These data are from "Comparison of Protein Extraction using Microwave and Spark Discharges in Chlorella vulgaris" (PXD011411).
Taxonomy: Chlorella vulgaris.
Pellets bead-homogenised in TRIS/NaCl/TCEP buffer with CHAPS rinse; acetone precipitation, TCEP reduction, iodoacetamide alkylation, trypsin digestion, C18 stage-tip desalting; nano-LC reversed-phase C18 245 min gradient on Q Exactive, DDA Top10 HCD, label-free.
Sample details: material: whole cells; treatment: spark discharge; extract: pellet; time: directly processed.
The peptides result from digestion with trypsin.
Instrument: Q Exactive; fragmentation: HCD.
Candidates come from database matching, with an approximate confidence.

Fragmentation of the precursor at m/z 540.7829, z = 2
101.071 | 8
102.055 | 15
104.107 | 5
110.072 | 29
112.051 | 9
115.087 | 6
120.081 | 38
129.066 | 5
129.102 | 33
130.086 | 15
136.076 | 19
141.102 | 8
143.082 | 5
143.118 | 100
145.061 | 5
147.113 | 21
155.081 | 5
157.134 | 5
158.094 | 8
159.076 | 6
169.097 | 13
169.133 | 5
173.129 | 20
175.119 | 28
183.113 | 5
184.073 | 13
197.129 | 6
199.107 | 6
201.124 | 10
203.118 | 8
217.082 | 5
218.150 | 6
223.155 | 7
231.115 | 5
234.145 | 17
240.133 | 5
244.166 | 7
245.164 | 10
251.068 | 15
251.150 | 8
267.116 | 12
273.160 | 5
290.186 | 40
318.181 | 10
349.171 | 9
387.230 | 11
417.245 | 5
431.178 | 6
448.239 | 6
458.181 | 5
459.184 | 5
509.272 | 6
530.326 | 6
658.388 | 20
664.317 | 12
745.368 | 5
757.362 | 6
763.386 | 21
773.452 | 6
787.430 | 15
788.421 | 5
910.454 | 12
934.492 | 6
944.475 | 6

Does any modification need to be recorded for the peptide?
Yes: carbamidomethylation on the N-terminus.

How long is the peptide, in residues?
Residues: 9.

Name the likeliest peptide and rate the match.
(+57.02)-LFVTDVDSK
Match confidence: 0.85
Not ruled out: something else, probability 0.15

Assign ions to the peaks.
143.118 a1
290.186 a2
120.081 F immonium
129.102 y1-H2O
763.386 y7
147.113 y1
234.145 y2
130.086 y1-NH3
664.317 y6
910.454 y8
318.181 b2
349.171 y3
448.239 y4
431.178 int TDVD
417.245 b3
745.368 y7-H2O

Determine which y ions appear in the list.
y1, y2, y3, y4, y6, y7 and y8.

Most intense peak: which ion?
m/z 143.118: a1, the first residue (L), charge 1+, minus CO.

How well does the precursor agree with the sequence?
The mass error is +1.3 ppm, as the calculated m/z is 540.7822.

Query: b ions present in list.
b2 and b3.